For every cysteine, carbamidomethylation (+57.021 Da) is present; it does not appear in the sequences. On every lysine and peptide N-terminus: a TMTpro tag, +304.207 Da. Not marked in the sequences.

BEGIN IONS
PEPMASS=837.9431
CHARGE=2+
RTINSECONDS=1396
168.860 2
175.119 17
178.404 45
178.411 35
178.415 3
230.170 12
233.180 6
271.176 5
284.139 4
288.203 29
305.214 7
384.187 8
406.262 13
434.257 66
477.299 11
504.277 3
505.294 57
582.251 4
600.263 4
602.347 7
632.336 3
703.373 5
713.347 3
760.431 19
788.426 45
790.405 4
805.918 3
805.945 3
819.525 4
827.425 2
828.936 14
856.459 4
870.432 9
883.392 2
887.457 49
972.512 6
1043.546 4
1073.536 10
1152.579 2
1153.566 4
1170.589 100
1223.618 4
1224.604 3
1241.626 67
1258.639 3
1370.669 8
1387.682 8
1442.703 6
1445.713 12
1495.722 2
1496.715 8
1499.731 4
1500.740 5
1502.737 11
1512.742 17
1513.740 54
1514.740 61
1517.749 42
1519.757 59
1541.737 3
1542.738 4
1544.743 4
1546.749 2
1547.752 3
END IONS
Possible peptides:
* EAPWPSAQSEIR (very strong, 99%)
Error: +1.1 ppm | Explained intensity: 58% | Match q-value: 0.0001 | Protein match: GTPase-activating protein and VPS9 domain-containing protein 1 (GAPVD1, Q14C86) | Position in protein: 1371-1382 | Organism: Homo sapiens | Residues whose order the peaks leave open: none
Fragment ions:
y1 175.12
y2 288.20
y4 504.28
y5 632.34
y6 703.37
y7 790.41
y8 887.46
y9 1073.54
y10 1170.59
y11 1241.63
b1 434.26
b2 505.29
b3 602.35
b4 788.43
b6 972.51
b7 1043.55
b9 1258.64
b10 1387.68
y2-NH3 271.18
y8-NH3 870.43
y10-H2O 1152.58
y10-NH3 1153.57
y11-H2O 1223.62
y11-NH3 1224.60
a1 406.26
a2 477.30
a4 760.43
precursor-H2O 2+ 828.94
int. PW 284.14
int. PSAQ 384.19
int. PSAQSE 600.26
cleaved tag 305.21

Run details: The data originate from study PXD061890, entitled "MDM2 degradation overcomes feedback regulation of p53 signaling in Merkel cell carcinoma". Source species: Homo sapiens. Protein digestion was performed with trypsin. Fragment spectra were generated by HCD and measured on Orbitrap Fusion Lumos.